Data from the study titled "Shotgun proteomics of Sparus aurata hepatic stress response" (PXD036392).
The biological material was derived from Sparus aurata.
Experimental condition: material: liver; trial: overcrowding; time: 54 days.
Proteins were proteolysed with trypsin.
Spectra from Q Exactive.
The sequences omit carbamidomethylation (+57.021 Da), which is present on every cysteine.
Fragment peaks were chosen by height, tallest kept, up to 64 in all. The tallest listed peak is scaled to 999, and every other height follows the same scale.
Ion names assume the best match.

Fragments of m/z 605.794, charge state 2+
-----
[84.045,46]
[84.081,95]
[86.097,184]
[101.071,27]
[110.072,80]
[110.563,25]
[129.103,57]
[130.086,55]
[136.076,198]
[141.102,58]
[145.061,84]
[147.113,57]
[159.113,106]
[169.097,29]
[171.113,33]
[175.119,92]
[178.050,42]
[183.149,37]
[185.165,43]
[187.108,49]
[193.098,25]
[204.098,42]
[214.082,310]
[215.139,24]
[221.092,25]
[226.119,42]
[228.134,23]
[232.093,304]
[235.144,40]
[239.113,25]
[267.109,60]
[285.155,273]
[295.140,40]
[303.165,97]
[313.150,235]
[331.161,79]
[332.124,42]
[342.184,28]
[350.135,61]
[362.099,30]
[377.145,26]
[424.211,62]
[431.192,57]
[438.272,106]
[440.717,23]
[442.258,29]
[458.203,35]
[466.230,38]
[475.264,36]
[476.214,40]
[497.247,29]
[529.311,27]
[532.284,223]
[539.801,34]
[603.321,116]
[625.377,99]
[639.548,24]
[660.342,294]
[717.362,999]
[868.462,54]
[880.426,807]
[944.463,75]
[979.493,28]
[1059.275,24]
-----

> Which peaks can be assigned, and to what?
175.119	y1
475.264	y5
532.284	y6
603.321	y7
660.342	y8
717.362	y9
880.426	y10
440.717	y10²⁺
979.493	y11
145.061	b2
232.093	b3
331.161	b4
214.082	b3-H2O
313.150	b4-H2O
476.214	b5-H2O
204.098	a3
303.165	a4
159.113	internal-SV-CO
169.097	internal-SV-H2O
187.108	internal-SV
193.098	internal-YG-CO
221.092	internal-YG
136.076	immonium Y

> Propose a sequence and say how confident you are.
1. SGSVYGGAGGSGVR | high, 99%

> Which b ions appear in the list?
b2, b3 and b4.

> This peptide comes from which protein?
Keratin, type I cytoskeletal 13-like (LOC115575999, A0A671WEC4), residues 23 to 36.

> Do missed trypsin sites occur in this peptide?
The peptide contains none.

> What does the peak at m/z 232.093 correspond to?
m/z 232.093 is assigned as b3, that is, the first 3 residues (SGS), charge 1+.